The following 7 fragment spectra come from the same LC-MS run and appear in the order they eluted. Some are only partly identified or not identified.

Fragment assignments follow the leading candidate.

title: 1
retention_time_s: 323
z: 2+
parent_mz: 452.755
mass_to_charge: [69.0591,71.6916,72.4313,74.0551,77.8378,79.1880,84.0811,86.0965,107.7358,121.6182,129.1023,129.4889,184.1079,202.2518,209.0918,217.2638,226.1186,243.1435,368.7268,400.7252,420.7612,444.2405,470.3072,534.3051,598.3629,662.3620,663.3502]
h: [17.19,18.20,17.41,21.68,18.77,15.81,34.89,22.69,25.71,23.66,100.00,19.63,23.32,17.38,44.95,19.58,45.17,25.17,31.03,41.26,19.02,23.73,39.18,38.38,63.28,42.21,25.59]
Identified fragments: -
Possible sequences: not identified

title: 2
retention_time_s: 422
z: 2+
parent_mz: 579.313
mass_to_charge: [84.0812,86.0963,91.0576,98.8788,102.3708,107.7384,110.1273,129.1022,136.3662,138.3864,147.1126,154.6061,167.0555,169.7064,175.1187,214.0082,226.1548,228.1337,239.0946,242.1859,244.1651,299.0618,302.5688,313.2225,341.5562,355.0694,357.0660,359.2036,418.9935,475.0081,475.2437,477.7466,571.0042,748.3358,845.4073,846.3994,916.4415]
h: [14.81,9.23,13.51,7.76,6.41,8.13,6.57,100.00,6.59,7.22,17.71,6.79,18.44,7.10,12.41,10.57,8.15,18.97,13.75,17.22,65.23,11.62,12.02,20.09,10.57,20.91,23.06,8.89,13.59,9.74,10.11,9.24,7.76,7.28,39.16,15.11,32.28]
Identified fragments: 147.1126 y1 +K, 475.2437 y4 +QAE, 748.3358 y7 +TGD, 845.4073 y8 +P, 916.4415 y9 +A, 242.1859 b2 +LK, 313.2225 b3 +A, 129.1022 y1-H2O, 84.0812 imm. K-NH3, 86.0963 imm. L/I
Possible sequences:
#1 LKAPTGDQAEK 80%
#2 something unlisted 20%

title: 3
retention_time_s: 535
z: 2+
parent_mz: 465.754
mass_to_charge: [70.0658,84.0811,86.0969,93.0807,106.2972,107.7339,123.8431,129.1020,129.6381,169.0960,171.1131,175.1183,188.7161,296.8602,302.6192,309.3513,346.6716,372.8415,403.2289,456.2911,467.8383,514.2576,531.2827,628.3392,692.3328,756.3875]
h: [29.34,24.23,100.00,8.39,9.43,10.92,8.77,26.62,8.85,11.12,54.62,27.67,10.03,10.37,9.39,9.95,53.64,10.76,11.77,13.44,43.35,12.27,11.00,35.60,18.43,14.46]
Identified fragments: -
Possible sequences: not identified

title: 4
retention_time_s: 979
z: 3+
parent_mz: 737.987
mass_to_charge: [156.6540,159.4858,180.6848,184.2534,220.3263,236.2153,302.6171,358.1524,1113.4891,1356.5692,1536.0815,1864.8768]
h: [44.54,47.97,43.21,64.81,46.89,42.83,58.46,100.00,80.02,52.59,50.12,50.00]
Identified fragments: 1113.4891 y9, 1356.5692 y11 +NE
Possible sequences:
#1 QAHM[+15.9949]C[+57.0215]VLNEGC[+57.0215]EEEAYKK 60%
#2 something unlisted 40%

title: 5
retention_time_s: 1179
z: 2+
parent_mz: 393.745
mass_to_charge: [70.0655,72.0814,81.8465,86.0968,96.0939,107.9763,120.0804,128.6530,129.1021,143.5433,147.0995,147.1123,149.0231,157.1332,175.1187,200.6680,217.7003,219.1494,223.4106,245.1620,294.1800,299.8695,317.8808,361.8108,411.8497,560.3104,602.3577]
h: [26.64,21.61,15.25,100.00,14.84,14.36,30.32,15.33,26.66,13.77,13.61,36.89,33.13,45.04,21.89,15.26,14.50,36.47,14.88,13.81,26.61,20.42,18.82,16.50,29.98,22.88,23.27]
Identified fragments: -
Possible sequences: unassigned

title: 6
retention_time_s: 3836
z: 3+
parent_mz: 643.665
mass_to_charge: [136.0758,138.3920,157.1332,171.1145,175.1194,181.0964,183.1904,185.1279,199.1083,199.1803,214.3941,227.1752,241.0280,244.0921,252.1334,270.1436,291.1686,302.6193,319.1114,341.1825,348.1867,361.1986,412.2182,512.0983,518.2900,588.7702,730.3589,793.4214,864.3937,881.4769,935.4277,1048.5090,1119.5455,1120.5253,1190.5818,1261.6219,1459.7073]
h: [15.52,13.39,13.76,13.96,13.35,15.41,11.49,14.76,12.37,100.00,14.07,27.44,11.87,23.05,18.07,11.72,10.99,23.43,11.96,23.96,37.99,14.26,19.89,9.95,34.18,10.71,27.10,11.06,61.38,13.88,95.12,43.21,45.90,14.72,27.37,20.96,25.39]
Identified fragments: -
Possible sequences: no reliable match

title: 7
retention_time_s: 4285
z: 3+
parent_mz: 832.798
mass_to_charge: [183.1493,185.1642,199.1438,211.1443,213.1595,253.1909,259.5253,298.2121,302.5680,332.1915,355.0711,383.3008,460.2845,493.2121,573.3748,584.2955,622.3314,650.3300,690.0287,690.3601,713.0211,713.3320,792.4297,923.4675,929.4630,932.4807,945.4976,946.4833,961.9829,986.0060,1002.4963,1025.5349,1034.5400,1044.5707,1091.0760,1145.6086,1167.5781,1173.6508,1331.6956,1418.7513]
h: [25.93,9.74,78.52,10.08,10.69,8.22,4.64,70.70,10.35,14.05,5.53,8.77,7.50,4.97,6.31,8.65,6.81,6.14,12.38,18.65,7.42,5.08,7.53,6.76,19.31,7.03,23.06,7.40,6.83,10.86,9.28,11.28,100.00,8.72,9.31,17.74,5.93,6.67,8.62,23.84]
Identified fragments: -
Possible sequences: unknown

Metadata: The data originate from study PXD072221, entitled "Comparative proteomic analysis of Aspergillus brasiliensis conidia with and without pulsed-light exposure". In terms of species, the sample is from Aspergillus brasiliensis CBS 101740. Experimental condition: strain: CBS 101740; material: conidia; treatment: pulsed light; dose: 1.24 J/cm2. The enzyme used for digestion was trypsin. Mass spectrometer used: Q Exactive HF.